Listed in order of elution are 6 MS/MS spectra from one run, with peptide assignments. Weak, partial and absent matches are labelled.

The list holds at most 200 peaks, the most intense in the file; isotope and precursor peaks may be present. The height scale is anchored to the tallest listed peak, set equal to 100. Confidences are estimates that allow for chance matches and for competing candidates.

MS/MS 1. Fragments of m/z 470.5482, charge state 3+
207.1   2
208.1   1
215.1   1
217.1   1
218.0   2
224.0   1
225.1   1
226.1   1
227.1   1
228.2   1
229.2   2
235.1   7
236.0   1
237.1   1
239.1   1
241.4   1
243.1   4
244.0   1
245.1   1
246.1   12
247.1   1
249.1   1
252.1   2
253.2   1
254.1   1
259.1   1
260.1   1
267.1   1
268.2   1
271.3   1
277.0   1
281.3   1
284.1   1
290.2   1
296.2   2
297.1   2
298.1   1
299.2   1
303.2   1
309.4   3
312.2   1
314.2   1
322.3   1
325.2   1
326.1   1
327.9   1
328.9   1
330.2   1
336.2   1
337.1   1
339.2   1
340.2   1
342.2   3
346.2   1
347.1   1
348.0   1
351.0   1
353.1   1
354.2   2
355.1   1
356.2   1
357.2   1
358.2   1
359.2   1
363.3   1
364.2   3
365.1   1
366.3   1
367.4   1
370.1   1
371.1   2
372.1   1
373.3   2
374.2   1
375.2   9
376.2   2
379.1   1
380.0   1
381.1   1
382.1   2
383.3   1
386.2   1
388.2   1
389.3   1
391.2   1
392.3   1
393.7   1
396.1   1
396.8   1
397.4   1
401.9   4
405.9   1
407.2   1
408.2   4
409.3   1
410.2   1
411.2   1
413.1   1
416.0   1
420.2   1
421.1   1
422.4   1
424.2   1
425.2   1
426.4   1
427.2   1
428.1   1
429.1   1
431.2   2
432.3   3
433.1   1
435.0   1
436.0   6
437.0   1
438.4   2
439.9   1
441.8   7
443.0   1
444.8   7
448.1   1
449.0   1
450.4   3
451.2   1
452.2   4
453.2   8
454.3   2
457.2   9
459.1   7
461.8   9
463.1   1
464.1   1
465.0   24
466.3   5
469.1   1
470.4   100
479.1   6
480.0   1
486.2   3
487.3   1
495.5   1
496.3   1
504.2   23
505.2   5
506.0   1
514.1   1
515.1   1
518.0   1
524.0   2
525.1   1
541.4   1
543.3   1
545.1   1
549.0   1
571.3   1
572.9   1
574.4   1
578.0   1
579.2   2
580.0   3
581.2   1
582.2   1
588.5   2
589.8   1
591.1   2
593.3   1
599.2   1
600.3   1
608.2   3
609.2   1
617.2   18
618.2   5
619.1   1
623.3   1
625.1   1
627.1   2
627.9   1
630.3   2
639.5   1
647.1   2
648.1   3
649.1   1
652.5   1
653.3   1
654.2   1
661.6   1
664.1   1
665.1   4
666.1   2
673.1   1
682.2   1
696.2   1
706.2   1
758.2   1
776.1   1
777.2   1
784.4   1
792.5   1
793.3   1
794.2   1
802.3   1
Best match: N[-17.0265]HEDEGKLEEAR - 70%
Observed mass: 1408.623 Da
Assignments: y4+ 504.2 | y5+ 617.2 | y2+ 246.1 | y3+ 375.2 | b2+ 235.1 | b8-H2O++ 444.8 | b4+ 479.1 | y8++ 466.3 | y4+ M+1 505.2 | y7++ 401.9 | y4-H2O+ 486.2 | b5+ 608.2 | y10++ 588.5 | y6++ 373.3 | y3+ M+1 376.2 | b7+ 793.3 | b5+ M+1 609.2 | b4+ M+1 480.0 | y4-H2O+ M+1 487.3 | b7+ M+1 794.2

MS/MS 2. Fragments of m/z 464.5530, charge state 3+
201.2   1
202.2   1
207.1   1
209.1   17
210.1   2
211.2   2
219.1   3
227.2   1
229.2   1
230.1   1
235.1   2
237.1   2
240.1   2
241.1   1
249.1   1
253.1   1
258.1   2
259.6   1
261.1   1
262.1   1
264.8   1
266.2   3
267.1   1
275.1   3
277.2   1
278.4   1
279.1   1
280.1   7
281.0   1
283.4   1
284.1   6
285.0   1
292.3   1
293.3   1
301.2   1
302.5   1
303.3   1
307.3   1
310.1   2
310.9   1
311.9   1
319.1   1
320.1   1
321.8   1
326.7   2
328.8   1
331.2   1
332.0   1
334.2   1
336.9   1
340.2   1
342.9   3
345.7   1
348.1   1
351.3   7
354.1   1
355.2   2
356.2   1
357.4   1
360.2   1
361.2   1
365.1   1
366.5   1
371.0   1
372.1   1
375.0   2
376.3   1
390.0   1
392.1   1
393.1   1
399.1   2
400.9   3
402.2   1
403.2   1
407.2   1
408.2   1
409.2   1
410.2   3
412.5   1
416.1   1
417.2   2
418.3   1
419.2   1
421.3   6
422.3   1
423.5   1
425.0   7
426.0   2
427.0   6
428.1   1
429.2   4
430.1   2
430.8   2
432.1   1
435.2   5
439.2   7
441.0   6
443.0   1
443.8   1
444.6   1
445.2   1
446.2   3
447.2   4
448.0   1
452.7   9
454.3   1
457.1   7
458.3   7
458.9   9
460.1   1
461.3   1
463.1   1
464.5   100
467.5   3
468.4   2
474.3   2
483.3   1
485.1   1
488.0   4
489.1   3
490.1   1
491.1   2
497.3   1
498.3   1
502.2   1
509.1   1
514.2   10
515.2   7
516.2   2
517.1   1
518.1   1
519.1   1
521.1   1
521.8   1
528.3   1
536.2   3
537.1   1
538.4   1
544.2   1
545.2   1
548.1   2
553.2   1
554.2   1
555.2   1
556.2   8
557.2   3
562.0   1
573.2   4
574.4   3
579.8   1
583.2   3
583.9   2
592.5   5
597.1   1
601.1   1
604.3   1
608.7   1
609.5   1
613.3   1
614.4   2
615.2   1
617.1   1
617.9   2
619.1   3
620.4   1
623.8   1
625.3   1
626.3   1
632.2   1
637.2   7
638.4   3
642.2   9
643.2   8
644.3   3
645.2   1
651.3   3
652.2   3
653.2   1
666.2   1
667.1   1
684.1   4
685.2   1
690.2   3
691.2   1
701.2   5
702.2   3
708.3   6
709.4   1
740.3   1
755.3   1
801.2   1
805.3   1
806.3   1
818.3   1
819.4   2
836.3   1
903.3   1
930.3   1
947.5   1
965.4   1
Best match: AHAFEQATDHHK - 99%
Modified residues: none
Precursor error: -0.5 ppm
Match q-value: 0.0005
From protein: Glutamyl-tRNA(Gln) amidotransferase subunit A (gatA, O06491)
Protein positions: 469-480
Protein's organism: Bacillus subtilis
Observed mass: 1390.637 Da
Assignments: b2+ 209.1 | precursor-H2O+++ 458.9 | b5+ 556.2 | y5+ 637.2 | b3+ 280.1 | y6+ 708.3 | y2+ 284.1 | y3+ 421.3 | b4+ 427.0 | y11+++ 441.0 | y10++ 592.5 | y4+ 536.2 | b6++ 342.9 | y2-H2O+ 266.2 | b5+ M+1 557.2 | y3+ M+1 422.3 | b7+ 755.3 | b4+ M+1 428.1 | y6+ M+1 709.4 | y8+ 965.4 | y7+ 836.3 | y4+ M+1 537.1

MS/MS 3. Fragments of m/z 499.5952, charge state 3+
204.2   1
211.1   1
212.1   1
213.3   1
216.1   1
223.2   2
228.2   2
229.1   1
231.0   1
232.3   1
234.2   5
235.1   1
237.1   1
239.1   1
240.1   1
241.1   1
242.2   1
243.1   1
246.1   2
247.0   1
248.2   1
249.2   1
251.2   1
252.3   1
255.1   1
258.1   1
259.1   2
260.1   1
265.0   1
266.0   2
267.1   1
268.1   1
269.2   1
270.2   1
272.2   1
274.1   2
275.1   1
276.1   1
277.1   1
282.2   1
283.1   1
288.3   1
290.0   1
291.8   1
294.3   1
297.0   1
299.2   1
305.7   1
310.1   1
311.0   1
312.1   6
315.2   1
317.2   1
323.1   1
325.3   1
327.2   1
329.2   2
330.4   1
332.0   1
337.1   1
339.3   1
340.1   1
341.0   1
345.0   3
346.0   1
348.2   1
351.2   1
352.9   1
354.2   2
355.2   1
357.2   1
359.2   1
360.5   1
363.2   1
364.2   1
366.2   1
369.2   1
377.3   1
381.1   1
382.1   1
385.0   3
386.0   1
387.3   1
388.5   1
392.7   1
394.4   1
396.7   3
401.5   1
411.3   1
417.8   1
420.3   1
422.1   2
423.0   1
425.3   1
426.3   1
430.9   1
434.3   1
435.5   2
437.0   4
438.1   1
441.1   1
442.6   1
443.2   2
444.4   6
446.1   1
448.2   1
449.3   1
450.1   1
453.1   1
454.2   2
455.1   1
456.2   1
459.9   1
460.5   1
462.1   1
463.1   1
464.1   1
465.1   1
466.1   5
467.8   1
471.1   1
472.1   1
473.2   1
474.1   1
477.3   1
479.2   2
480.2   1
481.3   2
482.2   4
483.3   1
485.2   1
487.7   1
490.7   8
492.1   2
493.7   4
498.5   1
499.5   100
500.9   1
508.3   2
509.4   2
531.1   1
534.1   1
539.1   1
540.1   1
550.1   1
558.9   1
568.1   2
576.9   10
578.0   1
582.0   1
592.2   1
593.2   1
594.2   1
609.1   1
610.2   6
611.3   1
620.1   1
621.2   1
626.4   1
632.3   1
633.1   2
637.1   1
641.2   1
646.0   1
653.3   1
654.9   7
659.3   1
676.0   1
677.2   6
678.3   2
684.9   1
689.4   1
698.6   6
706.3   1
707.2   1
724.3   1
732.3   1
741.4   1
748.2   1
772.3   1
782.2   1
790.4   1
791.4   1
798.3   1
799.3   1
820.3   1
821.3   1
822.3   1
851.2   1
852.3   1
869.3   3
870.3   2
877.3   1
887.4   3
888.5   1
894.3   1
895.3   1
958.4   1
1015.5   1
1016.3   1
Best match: TSGVHGAPLGKEESK - 99%
Modified residues: none
Precursor error: +0.5 ppm
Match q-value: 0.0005
From protein: Transketolase (tkt, P45694)
Protein positions: 258-272
Protein's organism: Bacillus subtilis
Observed mass: 1495.764 Da
Assignments: y11++ 576.9 | y13++ 654.9 | y14++ 698.6 | y8++ 444.4 | y6+ 677.2 | b7+ 610.2 | y14+++ 466.1 | y2+ 234.2 | b5+ 482.2 | precursor-H2O+++ 493.7 | y13+++ 437.0 | y8+ 887.4 | y4+ 492.1 | y10++ 508.3 | y6+ M+1 678.3 | b8++ 354.2 | b3+ 246.1 | y8+ M+1 888.5 | y7+ 790.4 | y10+ 1015.5 | b7++ 305.7 | y3+ 363.2 | y5+ 620.1 | b13++ 632.3 | b6+ 539.1 | y2-H2O+ 216.1 | b7+ M+1 611.3 | b9+ 820.3 | b5+ M+1 483.3 | y10+ M+1 1016.3 | b10+ 877.3 | y7+ M+1 791.4 | b8+ 707.2

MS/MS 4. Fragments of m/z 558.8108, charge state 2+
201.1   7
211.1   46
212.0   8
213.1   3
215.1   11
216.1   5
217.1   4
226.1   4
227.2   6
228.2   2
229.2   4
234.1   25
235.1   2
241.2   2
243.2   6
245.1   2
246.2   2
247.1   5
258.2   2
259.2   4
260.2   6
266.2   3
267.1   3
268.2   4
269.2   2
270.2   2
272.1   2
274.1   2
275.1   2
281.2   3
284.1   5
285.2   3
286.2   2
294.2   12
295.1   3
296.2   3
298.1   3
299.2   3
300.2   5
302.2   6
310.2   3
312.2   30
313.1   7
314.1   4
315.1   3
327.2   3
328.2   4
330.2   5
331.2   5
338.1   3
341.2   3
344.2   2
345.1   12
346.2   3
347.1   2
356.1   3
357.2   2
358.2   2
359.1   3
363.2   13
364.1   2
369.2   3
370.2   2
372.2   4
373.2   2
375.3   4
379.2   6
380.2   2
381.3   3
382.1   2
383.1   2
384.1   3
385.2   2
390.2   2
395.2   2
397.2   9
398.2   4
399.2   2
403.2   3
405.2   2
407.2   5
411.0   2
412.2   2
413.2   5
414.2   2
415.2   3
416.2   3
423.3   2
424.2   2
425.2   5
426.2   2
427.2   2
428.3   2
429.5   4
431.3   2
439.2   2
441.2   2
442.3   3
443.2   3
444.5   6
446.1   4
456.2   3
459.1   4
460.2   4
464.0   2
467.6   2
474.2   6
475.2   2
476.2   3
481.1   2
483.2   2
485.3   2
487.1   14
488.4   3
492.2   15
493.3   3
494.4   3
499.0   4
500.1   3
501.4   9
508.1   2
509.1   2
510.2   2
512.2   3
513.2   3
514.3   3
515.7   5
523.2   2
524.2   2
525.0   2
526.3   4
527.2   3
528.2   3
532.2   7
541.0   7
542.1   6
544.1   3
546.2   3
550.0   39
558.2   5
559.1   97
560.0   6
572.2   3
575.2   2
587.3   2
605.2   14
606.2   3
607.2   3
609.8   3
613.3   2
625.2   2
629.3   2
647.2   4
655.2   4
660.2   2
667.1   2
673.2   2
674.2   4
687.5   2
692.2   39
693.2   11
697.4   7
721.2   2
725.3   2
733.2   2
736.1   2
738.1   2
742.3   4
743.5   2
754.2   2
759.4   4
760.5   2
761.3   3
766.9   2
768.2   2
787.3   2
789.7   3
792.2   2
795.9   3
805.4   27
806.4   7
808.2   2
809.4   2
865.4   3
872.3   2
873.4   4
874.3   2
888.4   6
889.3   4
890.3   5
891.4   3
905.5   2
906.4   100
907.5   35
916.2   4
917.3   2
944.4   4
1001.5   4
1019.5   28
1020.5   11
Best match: PLTLSLEESK - 99%
Modified residues: none
Precursor error: -0.3 ppm
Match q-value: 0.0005
From protein: scyllo-inositol 2-dehydrogenase (NAD(+)) (iolX, P40332)
Protein positions: 99-108
Protein's organism: Bacillus subtilis
Observed mass: 1115.607 Da
Assignments: y8+ 906.4 | b2+ 211.1 | precursor-H2O++ 550.0 | y6+ 692.2 | y8+ M+1 907.5 | b3+ 312.2 | y9+ 1019.5 | y7+ 805.4 | y2+ 234.1 | y4+ 492.2 | y5+ 605.2 | y3+ 363.2 | b3-H2O+ or y5-H2O++ 294.2 | y3-H2O+ 345.1 | y9+ M+1 1020.5 | y6+ M+1 693.2 | a4+ 397.2 | y9-H2O++ 501.4 | y7+ M+1 806.4 | a3+ 284.1 | b4-H2O+ 407.2 | b4+ 425.2 | y9-H2O+ 1001.5 | y4+ M+1 493.3 | y5+ M+1 606.2 | y3+ M+1 364.1

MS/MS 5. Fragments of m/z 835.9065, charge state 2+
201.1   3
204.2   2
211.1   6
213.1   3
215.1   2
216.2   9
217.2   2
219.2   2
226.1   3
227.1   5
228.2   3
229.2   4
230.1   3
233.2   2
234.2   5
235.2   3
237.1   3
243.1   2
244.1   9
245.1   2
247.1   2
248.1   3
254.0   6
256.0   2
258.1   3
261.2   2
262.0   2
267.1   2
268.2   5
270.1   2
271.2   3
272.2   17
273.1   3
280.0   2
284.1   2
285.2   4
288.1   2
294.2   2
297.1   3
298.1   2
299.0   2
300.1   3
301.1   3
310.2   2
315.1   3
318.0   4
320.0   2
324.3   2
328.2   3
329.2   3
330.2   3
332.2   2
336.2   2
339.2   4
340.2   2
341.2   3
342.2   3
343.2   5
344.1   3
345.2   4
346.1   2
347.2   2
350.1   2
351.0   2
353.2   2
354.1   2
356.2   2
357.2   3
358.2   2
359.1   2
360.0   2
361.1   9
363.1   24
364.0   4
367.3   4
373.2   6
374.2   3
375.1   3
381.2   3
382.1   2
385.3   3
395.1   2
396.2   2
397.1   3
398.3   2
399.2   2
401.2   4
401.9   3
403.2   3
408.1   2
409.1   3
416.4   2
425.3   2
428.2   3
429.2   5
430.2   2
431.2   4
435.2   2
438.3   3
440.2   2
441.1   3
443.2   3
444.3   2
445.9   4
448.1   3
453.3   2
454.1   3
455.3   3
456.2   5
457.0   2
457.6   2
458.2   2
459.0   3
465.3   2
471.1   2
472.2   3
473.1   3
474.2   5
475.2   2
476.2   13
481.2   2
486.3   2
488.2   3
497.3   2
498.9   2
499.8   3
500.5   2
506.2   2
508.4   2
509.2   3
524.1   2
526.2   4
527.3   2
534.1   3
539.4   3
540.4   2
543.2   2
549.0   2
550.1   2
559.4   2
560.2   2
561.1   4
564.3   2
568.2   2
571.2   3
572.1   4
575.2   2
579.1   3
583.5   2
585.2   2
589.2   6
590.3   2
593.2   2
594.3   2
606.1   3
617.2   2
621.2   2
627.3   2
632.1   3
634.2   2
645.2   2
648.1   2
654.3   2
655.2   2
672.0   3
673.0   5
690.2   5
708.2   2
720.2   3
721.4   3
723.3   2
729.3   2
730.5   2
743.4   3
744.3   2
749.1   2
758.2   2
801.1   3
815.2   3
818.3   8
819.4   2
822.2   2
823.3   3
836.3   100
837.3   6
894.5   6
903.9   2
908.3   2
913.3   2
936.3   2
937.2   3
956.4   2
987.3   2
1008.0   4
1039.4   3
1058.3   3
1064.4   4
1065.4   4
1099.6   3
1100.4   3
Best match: DGVIADYDMTTDLLK via the M+1 peak - 99%
Modified residues: none
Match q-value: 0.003
From protein: Cell shape-determining protein MreBH (mreBH, P39763)
Protein positions: 68-82
Protein's organism: Bacillus subtilis
Observed mass: 1669.798 Da (M+1 peak)
Assignments: b3+ 272.2 | a3+ 244.1 | y5+ 589.2 | b3-H2O+ 254.0 | y3+ 373.2 | b5+ 456.2 | b6+ 571.2 | y4+ 488.2 | y9+ 1099.6 | a4+ 357.2 | a5+ 428.2 | y5+ M+1 590.3 | a6+ 543.2 | b5+ M+1 457.0

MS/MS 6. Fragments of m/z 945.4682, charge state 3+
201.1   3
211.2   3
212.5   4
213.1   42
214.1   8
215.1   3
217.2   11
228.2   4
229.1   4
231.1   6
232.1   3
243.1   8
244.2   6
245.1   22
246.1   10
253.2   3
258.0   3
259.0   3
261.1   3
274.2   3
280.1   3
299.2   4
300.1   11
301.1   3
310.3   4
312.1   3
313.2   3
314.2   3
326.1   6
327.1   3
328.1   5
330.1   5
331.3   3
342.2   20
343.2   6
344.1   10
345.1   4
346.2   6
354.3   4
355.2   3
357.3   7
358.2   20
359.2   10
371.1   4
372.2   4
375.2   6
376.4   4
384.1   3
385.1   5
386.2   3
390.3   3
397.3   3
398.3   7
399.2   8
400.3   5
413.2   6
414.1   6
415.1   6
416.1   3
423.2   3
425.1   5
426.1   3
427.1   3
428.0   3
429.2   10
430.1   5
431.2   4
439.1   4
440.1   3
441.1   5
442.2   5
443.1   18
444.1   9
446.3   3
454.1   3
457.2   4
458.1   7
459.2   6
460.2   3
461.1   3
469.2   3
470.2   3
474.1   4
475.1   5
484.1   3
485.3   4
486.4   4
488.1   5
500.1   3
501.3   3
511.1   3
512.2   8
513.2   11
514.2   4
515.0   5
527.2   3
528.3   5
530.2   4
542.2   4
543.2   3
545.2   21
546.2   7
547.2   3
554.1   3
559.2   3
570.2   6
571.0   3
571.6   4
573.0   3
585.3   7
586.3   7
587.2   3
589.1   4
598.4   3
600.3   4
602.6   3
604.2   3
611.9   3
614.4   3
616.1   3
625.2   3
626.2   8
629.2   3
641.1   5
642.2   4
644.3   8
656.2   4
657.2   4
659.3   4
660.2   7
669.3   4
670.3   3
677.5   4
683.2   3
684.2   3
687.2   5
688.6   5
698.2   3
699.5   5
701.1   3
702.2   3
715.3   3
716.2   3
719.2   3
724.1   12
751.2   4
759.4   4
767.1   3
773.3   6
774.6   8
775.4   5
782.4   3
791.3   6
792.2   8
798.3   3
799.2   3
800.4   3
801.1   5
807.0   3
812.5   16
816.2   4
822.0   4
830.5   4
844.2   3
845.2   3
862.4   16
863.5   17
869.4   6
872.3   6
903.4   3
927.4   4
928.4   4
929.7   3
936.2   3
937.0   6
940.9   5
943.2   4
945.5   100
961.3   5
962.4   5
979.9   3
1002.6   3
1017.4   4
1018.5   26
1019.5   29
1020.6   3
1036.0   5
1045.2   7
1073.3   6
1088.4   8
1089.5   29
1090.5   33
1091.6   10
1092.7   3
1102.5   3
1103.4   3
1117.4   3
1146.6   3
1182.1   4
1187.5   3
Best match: ITEEWSGQC[+57.0215]EIFPLDVGRLEDIAR via the M+1 peak - 25%; or ITEEWSGQC[+57.0215]ELFPLDVGRLEDIAR via the M+1 peak - 25%
The I/L forms fit the peaks equally well.
Observed mass: 2833.383 Da (M+1 peak)
Assignments under the best match: b3+ 344.1 | b5+ 659.3 | y12++ 677.5 | y4+ 474.1

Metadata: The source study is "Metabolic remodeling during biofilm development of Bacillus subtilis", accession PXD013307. The material is from Bacillus subtilis subsp. subtilis NCIB 3610 = ATCC 6051 = DSM 10. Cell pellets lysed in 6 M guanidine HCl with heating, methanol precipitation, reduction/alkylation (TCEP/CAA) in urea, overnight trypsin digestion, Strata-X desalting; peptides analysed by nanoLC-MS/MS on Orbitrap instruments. The sample: strain: NCIB 3610; material: pellicle biofilm cells; time: 32 h. Digestion was done with trypsin. Fragmentation method: HCD. The fragment scans are low resolution (about ±0.5 m/z).